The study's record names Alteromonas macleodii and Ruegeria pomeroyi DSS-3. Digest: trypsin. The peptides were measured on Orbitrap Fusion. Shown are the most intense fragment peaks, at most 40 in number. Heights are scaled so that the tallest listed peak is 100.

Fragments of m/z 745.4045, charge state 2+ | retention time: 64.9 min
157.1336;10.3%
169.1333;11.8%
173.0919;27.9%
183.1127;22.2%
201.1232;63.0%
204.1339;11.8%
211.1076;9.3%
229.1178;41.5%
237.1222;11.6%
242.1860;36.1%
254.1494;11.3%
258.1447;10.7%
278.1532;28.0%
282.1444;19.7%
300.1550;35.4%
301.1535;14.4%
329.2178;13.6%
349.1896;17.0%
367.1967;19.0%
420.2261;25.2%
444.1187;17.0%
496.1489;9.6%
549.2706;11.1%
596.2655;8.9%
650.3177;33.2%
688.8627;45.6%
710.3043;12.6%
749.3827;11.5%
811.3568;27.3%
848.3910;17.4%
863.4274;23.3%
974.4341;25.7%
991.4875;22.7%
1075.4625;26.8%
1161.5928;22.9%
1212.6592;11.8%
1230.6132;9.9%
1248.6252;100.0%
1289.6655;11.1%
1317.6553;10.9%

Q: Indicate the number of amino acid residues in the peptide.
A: Residues: 14.

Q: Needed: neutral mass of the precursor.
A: A neutral mass of 1488.794 Da follows from (m/z − 1.00728) × 2.

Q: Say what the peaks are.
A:
y2: 278.15
y3: 349.19
y4: 420.23
y5: 549.27
y6: 650.32
y7: 749.38
y8: 863.43
y9: 991.49
y11: 1161.59
y12: 1248.63
y13 2+: 688.86
b2: 242.19
b3: 329.22
b12: 1212.66
y12-H2O: 1230.61
VT-H2O internal: 183.11
VT internal: 201.12
SGL internal: 258.14

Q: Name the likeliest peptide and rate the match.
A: IKSGLQNVTEAAMK [99%]
Probably co-isolated: EVALTYTNNDYGK, charge 2, m/z 744.35; its peaks: y2 204.13, b2 229.12, b3 300.16, y3 367.20, y5 596.27, y7 811.36, y9 1075.46